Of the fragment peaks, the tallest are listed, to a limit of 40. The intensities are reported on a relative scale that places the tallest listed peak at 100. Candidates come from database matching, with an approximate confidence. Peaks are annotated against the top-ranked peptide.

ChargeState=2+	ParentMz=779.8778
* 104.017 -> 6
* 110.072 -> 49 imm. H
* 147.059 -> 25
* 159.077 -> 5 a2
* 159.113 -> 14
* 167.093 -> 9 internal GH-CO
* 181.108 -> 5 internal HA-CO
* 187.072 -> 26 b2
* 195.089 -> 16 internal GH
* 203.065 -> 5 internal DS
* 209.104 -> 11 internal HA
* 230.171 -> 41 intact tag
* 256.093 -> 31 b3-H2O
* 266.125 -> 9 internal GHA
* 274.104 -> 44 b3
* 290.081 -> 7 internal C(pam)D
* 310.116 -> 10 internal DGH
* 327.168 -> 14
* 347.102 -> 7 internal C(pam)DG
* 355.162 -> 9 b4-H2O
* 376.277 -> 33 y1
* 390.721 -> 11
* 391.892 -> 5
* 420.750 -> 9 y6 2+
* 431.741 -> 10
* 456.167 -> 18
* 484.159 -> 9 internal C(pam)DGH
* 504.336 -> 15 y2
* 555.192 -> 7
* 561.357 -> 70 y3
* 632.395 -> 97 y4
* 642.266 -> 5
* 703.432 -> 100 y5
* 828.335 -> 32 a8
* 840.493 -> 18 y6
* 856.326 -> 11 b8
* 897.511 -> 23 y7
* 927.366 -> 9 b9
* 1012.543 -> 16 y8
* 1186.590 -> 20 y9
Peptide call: ADSVC(pam)DGHAAGQK(tmt)
ID confidence: 99%
Next best: -
Modified residues: propionamide on C5 and a TMT 6/10/11-plex tag on K13
Precursor error: +0.1 ppm
Explained intensity: 87%
Bond coverage: 11 of 12
Protein: Breast carcinoma-amplified sequence 1 homolog (Bcas1, Q80YN3)
Position in protein: 314-326
Organism: Mus musculus
Neutral mass: 1557.741 Da

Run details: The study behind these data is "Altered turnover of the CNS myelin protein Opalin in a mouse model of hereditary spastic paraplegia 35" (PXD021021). Sample species: Mus musculus. Sample conditions: material: brain myelin; mixed conditions: wild type and FA2H knockout at 6, 13 and 17 months. Enzymatic digestion was performed using trypsin. Mass spectrometer used: LTQ Orbitrap Velos. Note that fragments of known charge are reported as if singly charged.